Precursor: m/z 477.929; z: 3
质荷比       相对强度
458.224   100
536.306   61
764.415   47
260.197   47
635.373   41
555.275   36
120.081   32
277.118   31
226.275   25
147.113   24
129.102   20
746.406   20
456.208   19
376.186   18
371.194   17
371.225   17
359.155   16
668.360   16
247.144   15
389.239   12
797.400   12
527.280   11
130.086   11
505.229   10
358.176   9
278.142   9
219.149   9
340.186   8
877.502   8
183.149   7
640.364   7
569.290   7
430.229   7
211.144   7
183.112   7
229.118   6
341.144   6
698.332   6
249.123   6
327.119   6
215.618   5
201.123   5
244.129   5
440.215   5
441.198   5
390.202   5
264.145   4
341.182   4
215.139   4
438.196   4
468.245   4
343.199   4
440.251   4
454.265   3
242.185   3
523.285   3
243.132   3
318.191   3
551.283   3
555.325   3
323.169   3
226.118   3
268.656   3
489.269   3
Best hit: DKDVPLEVFELK (confidence 99%)
PTMs: none
Theoretical neutral mass: 1430.7657 Da
Matched intensity: 86%
Backbone bonds with an ion: 10 of 11
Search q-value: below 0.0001
From protein: Eukaryotic translation initiation factor 3 subunit B (CHLRE_03g190100v5, A8IRV6)
Location: 455-466
Observed mass: 1430.765 Da
Ions assigned:
* 147.113 = y1
* 260.197 = y2
* 389.239 = y3
* 536.306 = y4
* 268.656 = y4^2
* 635.373 = y5
* 318.191 = y5^2
* 764.415 = y6
* 877.502 = y7
* 244.129 = b2
* 359.155 = b3
* 458.224 = b4
* 555.275 = b5
* 278.142 = b5^2
* 668.360 = b6
* 797.400 = b7
* 129.102 = y1-18
* 130.086 = y1-17
* 242.185 = y2-18
* 371.225 = y3-18
* 746.406 = y6-18
* 226.118 = b2-18
* 341.144 = b3-18
* 440.215 = b4-18
* 441.198 = b4-17
* 390.202 = b7-18^2
* 430.229 = a4
* 527.280 = a5
* 640.364 = a6
* 183.149 = int PL-28
* 201.123 = int EV-28
* 211.144 = int PL
* 215.139 = int LE-28
* 219.149 = int VF-28
* 229.118 = int EV
* 243.132 = int LE
* 247.144 = int VF
* 249.123 = int FE-28
* 277.118 = int FE
* 340.186 = int PLE
* 343.199 = int KDV
* 358.176 = int EVF-18
* 376.186 = int EVF
* 440.251 = int KDVP
* 489.269 = int LEVF
* 505.229 = int EVFE
* 120.081 = immonium F

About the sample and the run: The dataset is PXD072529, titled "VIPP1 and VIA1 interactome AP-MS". Species in the dataset: Synechocystis sp. PCC 6803 and Chlamydomonas reinhardtii. Sample conditions: extract: co-immunoprecipitation eluate, in-gel trypsin digest. enzyme=trypsin. How were the ions fragmented? By HCD.